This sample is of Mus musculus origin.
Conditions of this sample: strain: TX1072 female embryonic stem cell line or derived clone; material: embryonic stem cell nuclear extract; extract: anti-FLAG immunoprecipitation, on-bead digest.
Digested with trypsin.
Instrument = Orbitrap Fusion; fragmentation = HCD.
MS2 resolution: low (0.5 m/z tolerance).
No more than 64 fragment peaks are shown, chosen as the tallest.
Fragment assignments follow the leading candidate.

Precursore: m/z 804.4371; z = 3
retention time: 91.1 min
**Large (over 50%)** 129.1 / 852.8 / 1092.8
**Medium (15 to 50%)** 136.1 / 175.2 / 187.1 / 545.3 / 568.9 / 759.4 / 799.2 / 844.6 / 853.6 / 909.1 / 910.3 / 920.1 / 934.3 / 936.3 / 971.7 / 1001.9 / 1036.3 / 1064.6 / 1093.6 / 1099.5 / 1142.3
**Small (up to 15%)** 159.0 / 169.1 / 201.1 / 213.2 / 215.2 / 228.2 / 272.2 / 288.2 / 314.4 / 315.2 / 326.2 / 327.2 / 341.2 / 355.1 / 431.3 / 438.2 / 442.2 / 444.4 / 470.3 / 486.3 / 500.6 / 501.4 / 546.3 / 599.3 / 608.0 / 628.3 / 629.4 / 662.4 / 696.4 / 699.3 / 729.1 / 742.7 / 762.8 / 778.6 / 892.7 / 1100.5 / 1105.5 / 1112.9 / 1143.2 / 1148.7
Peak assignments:
| m/z | ion |
|---|---|
| 175.2 | y(1) |
| 545.3 | y(5) |
| 444.4 | y(8) 2+ |
| 608.0 | y(11) 2+ |
| 486.3 | y(13) 3+ |
| 778.6 | y(14) 2+ |
| 892.7 | y(16) 2+ |
| 936.3 | y(17) 2+ |
| 971.7 | y(18) 2+ |
| 1036.3 | y(19) 2+ |
| 1092.8 | y(20) 2+ |
| 1142.3 | y(21) 2+ |
| 228.2 | b(2) |
| 341.2 | b(3) |
| 470.3 | b(4) |
| 628.3 | b(6) |
| 762.8 | b(14) 2+ |
| 934.3 | b(17) 2+ |
| 431.3 | y(4)-NH3 |
| 696.4 | b(13)-H2O 2+ |
| 729.1 | y(13) 2+ or y(20) 3+ |
| 546.3 | y(5) isotope |
Shortlist: {"KVIEASDIVLEVLDARDPLGCR": 0.99}
Theoretical neutral mass: 2410.2890 Da; Bond coverage: 12 of 21; Measured neutral mass: 2410.289 Da; Order not shown by the fragments: D7-I8, L10-E11, V12-D14, A15-D17, P18-C21